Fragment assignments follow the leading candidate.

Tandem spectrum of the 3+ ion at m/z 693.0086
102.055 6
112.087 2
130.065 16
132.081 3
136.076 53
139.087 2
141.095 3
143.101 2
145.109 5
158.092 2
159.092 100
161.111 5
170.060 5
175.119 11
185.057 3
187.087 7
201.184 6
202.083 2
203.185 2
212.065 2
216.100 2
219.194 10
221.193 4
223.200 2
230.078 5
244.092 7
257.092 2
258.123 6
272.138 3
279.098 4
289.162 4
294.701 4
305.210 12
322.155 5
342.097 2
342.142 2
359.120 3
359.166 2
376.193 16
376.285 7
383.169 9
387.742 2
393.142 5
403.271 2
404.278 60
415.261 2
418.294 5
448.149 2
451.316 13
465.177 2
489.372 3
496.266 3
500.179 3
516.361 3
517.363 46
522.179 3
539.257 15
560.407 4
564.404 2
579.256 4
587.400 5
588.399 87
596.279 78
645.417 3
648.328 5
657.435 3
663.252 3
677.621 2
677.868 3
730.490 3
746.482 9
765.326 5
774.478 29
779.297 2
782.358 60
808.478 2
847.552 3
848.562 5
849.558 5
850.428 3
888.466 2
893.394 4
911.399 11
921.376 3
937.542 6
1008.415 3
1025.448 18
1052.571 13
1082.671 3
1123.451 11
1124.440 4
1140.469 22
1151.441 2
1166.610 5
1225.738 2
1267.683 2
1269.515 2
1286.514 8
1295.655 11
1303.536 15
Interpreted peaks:
175.119 y1
289.162 y2
376.193 y3
539.257 y4
596.279 y5
782.358 y6
911.399 y7
1025.448 y8
1140.469 y9
1303.536 y10
404.278 b1
517.363 b2
588.399 b3
774.478 b4
937.542 b5
1052.571 b6
1166.610 b7
1295.655 b8
158.092 y1-NH3
272.138 y2-NH3
359.166 y3-NH3
579.256 y5-NH3
765.326 y6-NH3
383.169 y6-NH3²⁺
893.394 y7-H2O
1008.415 y8-NH3
1123.451 y9-NH3
1286.514 y10-NH3
376.285 a1
489.372 a2
560.407 a3
746.482 a4
202.083 int SN
230.078 int DN
244.092 int NE
258.123 int AW
279.098 int YD
359.120 int DNE
393.142 int YDN
465.177 int WYD
522.179 int YDNE
102.055 immonium E
112.087 immonium R-NH3
136.076 immonium Y
159.092 immonium W
305.210 cleaved tag
Rank 1: [+304.2054]-VIAWYDNEWGYSNR
Confidence in the match: confident, 99%
PTMs: an iTRAQ 8-plex tag on the N-terminus; Chemical formula: C89[13C]7H133N24[15N]O27; Monoisotopic mass: 2076.0008 Da; Share of listed intensity explained: 80%; Source protein: Glyceraldehyde-3-phosphate dehydrogenase (GapC2, Q9M7R3); Position in protein: 310-323; Order taken from the database: none

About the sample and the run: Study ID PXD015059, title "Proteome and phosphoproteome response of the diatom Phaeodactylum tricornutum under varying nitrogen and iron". This sample is of Phaeodactylum tricornutum origin. Recorded for this sample: material: cells. Enzymatic digestion was performed using trypsin. Spectrometer: LTQ Orbitrap Velos.